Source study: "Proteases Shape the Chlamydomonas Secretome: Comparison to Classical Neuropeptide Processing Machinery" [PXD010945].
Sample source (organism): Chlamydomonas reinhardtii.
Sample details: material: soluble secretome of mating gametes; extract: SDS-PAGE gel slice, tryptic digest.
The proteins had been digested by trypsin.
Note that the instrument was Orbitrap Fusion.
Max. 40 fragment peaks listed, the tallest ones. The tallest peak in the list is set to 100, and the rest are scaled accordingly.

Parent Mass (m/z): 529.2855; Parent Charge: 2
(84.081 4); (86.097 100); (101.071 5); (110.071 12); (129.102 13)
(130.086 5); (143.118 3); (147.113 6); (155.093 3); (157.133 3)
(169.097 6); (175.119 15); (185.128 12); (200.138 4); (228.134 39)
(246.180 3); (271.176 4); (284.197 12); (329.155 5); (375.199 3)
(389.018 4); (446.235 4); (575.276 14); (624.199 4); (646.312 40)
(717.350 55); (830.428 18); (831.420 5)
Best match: GGLLAAEAAER, 0.99
PTMs: none; Elemental formula: C44H76N14O16; Bond coverage: 7 of 10; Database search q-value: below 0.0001; Protein's organism: Chlamydomonas reinhardtii; Order taken from the database: G1-L3, A9-E10
Annotation: 86.097 = immonium L/I | 157.133 = int LA-CO | 175.119 = y1 | 185.128 = int LA | 200.138 = a3 | 228.134 = b3 | 284.197 = int GLL | 375.199 = y3 | 446.235 = y4 | 575.276 = y5 | 646.312 = y6 | 717.350 = y7 | 830.428 = y8